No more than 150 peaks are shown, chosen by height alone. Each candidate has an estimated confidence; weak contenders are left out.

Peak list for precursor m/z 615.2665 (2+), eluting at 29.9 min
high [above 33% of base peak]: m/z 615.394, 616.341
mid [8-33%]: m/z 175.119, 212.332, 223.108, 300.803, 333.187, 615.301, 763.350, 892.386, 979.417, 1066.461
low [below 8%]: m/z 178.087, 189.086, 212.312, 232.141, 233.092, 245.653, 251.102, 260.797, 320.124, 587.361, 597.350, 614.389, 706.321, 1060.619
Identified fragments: 175.119: y(1) +R | 232.141: y(2) +G | 333.187: y(3) +T | 706.321: y(6) +NC(cam)V | 763.350: y(7) +G | 892.386: y(8) +E | 979.417: y(9) +S | 1066.461: y(10) +S | 251.102: b(2) +YS | 233.092: b(2)-H2O | 320.124: b(3)-H2O | 223.108: a(2)
Peptide call: YSSEGNC(cam)VTGR
Assignment confidence: confident, 99%
Lower-ranked matches: none found
Mods: carbamidomethylation on C7 | Chemical formula: C48H76N16O20S | Monoisotopic mass: 1228.5143 Da | Precursor error: +3.4 ppm | Backbone bonds with an ion: 8 of 10 | Order not fixed by the main ion series: N6-V8

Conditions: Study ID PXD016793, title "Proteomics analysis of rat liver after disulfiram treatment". The specimen is from Rattus norvegicus. Experimental condition: strain: Sprague-Dawley; material: liver; treatment: disulfiram; dose: 100 mg/kg body weight; medium: standard diet; time: 12 weeks. Peptides were generated by digestion with trypsin. Peptides were fragmented with HCD and the spectra were recorded on Q Exactive.